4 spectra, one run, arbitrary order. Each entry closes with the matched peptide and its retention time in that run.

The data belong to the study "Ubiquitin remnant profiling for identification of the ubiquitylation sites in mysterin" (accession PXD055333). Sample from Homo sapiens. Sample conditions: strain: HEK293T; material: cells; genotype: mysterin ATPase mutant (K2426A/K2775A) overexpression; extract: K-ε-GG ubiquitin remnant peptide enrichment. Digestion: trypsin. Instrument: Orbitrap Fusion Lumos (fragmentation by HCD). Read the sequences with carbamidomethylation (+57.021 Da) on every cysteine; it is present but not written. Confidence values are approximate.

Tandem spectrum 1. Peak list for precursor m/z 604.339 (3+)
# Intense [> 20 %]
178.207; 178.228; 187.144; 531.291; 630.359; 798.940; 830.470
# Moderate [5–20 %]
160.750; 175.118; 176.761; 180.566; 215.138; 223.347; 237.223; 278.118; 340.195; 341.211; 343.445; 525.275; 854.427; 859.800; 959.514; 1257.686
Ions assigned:
mz,ion
175.118,y1
187.144,a2
215.138,b2
340.195,internal-PK[GG]
525.275,internal-PK[GG]GQ
531.291,y4
630.359,y5
798.940,y13(2+)
830.470,y7
959.514,y8
1257.686,y11
Proposed peptide: TLPK[GG]GQLESIVENIR 99%
Eluted at 75.6 min

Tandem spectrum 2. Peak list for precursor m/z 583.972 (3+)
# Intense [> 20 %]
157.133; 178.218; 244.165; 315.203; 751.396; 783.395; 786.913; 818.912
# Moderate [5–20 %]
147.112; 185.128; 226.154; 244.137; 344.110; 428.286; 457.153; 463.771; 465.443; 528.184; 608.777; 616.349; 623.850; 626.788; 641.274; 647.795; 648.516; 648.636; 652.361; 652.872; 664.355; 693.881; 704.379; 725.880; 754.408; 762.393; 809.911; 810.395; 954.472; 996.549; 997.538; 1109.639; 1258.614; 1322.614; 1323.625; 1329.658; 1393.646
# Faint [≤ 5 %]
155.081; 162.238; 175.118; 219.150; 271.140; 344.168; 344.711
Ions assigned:
mz,ion
147.112,y1
157.133,a2
185.128,b2
226.154,y2-H2O
244.165,y2
315.203,y3
428.286,y4
457.153,internal-DM[Oxidation]GH
623.850,y9(2+)
641.274,b6
652.361,y10(2+)
693.881,y11-CH4SO(2+)
725.880,y11(2+)
751.396,y12-CH4SO(2+)
754.408,y6
783.395,y12(2+)
786.913,y13-CH4SO(2+)
809.911,y13-H2O(2+)
810.395,y13-NH3(2+)
818.912,y13(2+)
996.549,y7
1109.639,y8
1258.614,b10-CH4SO
1322.614,b10
1323.625,b10 iso1
Proposed peptide: IADM[Oxidation]GHLK[GG]YYLAPK 99%
Eluted at 53.9 min

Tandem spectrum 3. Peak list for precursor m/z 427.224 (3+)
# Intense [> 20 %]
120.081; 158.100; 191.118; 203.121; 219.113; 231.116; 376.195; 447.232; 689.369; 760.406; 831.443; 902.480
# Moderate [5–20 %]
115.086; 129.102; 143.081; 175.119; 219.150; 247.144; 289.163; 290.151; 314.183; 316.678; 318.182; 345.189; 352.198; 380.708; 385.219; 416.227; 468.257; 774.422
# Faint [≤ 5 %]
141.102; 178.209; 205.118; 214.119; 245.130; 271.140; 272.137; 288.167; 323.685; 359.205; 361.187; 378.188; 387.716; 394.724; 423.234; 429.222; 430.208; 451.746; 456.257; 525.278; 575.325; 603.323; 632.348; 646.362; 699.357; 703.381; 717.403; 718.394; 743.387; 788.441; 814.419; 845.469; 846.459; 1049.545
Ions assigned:
mz,ion
115.086,internal-AA-CO
120.081,imm F
143.081,internal-AA
175.119,y1
191.118,internal-FA-CO
203.121,a2
214.119,internal-AAA
219.113,internal-FA
219.150,internal-VF-CO
231.116,b2
247.144,internal-VF
272.137,y2-NH3
289.163,y2
290.151,internal-FAA
314.183,internal-AK[GG]
318.182,internal-VFA
345.189,y5(2+)
361.187,internal-FAAA
376.195,y3
378.188,b3
380.708,y6(2+)
385.219,internal-AAK[GG]
416.227,y7(2+)
429.222,y4-H2O
430.208,y4-NH3
447.232,y4
451.746,y8(2+)
456.257,internal-AAAK[GG]
525.278,y9(2+)
689.369,y5
743.387,y6-NH3
760.406,y6
814.419,y7-NH3
831.443,y7
902.480,y8
1049.545,y9
Proposed peptide: MVFAAAK[GG]ASNR 99%
Eluted at 42.3 min

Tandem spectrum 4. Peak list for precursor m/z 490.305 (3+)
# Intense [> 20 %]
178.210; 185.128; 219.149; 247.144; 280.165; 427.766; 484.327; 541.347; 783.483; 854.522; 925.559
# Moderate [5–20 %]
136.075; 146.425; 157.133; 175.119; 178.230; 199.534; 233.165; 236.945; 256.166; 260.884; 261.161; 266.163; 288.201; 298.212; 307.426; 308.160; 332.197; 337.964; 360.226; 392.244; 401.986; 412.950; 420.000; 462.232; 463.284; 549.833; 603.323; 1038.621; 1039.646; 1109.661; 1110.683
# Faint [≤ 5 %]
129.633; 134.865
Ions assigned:
mz,ion
157.133,internal-LA-CO
175.119,y1
185.128,internal-LA
219.149,a2
233.165,internal-FL-CO
247.144,b2
256.166,internal-ALA
261.161,internal-FL
288.201,y2
298.212,internal-LAL
332.197,internal-FLA
360.226,b3
392.244,y6(2+)
427.766,y7(2+)
463.284,y8(2+)
484.327,y4
541.347,y5
783.483,y6
854.522,y7
925.559,y8
1038.621,y9
1109.661,y10
Proposed peptide: VFLALAAK[GG]GPVLR 99%
Eluted at 71.7 min